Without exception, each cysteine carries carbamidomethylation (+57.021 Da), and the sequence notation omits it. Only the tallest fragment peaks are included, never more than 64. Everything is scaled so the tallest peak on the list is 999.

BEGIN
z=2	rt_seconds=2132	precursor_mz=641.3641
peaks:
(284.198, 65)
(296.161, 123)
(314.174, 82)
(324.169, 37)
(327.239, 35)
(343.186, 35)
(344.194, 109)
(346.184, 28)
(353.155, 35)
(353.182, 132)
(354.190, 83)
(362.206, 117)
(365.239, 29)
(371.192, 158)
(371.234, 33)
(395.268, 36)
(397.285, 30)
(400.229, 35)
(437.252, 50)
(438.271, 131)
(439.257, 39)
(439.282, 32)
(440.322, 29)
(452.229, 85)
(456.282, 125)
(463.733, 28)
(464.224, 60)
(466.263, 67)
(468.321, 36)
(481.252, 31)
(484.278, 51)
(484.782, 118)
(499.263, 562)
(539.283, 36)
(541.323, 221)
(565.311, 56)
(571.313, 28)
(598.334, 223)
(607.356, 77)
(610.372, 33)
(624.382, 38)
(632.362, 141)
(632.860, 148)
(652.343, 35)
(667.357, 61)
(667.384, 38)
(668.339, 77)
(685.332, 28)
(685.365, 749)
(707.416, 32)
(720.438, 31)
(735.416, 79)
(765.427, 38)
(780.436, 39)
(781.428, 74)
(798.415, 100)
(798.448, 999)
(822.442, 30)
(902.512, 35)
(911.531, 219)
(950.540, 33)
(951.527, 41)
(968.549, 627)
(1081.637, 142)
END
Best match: EALGILSVHQSK [99%]
Mods: none
Calculated monoisotopic mass: 1280.7089 Da
Error: +3.7 ppm
Intensity explained: 82%
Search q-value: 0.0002
Ions assigned:
m/z 362.21: y3
m/z 499.26: y4
m/z 598.33: y5
m/z 685.37: y6
m/z 343.19: y6^2+
m/z 798.45: y7
m/z 911.53: y8
m/z 968.55: y9
m/z 484.78: y9^2+
m/z 1081.64: y10
m/z 541.32: y10^2+
m/z 314.17: b3
m/z 371.19: b4
m/z 484.28: b5
m/z 344.19: y3-H2O
m/z 481.25: y4-H2O
m/z 667.36: y6-H2O
m/z 668.34: y6-NH3
m/z 780.44: y7-H2O
m/z 781.43: y7-NH3
m/z 950.54: y9-H2O
m/z 951.53: y9-NH3
m/z 296.16: b3-H2O
m/z 353.18: b4-H2O
m/z 466.26: b5-H2O
m/z 902.51: b9-H2O
m/z 456.28: a5
m/z 632.36: precursor-H2O^2+
m/z 284.20: LGI internal
m/z 324.17: SVH internal
m/z 353.16: HQS internal
m/z 397.29: LGIL internal
m/z 437.25: LSVH internal
m/z 452.23: SVHQ internal
m/z 632.86: precursor-H2O^2+ isotope

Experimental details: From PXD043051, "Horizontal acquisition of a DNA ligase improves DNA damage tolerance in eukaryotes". Derived from Adineta vaga. Conditions of this sample: material: whole animal soluble protein extract. The sample was digested using trypsin. The data come from timsTOF Pro.